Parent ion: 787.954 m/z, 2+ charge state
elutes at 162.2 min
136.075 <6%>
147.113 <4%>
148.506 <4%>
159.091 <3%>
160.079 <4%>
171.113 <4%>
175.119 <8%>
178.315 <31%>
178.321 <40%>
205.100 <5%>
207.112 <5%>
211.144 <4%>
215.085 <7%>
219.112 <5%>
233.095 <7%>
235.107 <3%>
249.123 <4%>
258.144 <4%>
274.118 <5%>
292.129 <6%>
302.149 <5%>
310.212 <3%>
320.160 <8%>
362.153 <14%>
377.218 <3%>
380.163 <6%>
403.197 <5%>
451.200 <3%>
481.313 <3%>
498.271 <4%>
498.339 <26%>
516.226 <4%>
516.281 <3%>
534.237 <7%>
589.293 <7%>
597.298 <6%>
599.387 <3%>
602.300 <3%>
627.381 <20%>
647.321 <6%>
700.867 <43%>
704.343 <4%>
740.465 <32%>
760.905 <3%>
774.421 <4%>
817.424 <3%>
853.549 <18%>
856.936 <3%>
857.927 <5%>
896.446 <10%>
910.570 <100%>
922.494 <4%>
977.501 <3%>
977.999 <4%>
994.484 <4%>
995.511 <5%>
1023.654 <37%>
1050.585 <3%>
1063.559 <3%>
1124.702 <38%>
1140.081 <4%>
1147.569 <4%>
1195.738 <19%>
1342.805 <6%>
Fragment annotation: y1 +R (175.119) | y4 +PLL (498.339) | y5 +E (627.381) | y6 +I (740.465) | y7 +L (853.549) | y8 +G (910.570) | y9 +L (1023.654) | y10 +T (1124.702) | y11 +A (1195.738) | y12 +F (1342.805) | b2 +MT (233.095) | b3 +F (380.163) | b4 +A (451.200) | y4-NH3 (481.313) | b2-H2O (215.085) | b3-H2O (362.153) | b5-H2O (534.237) | b6-H2O (647.321) | b7-H2O (704.343) | b8-H2O (817.424) | a2 (205.100) | int(LG) (171.113) | int(PL) (211.144) | int(FA) (219.112) | int(TF) (249.123) | int(TFA-H2O) (302.149) | int(TFA) (320.160)
First choice: MTFATLGLIEPLLR, probability 0.99
Mods: none; Molecular formula: C73H123N17O19S; Calculated mass: 1573.8902 Da; Share of listed intensity explained: 61%; Cleavages seen: 10 of 13; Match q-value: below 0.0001; Stretches of unproven order: M1-T2, P11-L13

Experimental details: Recorded for this sample: organism: Homo sapiens; method: Orbitrap Fusion Lumos, trypsin digest, EThcD. Digestion was done with trypsin. The data were collected using HCD fragmentation.